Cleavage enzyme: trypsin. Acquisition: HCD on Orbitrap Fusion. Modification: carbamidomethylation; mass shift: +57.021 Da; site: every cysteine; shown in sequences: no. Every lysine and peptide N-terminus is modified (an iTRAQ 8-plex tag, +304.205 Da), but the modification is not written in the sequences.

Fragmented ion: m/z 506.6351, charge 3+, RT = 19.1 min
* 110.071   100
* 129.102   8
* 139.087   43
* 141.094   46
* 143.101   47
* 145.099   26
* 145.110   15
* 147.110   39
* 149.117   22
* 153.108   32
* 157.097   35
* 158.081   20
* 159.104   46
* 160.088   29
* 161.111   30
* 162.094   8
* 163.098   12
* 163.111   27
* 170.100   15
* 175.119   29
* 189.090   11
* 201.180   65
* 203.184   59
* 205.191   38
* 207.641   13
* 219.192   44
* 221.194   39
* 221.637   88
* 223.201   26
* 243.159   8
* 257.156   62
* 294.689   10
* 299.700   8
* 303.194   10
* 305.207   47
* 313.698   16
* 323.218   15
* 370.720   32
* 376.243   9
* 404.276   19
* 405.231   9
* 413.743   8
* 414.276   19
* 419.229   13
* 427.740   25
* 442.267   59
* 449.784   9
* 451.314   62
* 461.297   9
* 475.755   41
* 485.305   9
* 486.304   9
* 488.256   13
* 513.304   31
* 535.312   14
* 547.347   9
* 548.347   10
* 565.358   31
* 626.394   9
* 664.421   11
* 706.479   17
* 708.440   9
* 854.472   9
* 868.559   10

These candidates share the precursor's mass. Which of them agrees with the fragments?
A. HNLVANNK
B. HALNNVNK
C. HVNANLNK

Answer: B
Matching the b and y ions to the spectrum gives 4 for A, 12 for B and 4 for C.

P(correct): 99%
Peaks accounted for: 451.31 y1, 565.36 y2, 664.42 y3, 442.27 b1, 221.64 b1^2, 513.30 b2, 257.16 b2^2, 626.39 b3, 313.70 b3^2, 370.72 b4^2, 854.47 b5, 427.74 b5^2, 547.35 y2-H2O, 419.23 b5-NH3^2, 414.28 a1, 485.31 a2, 110.07 H immonium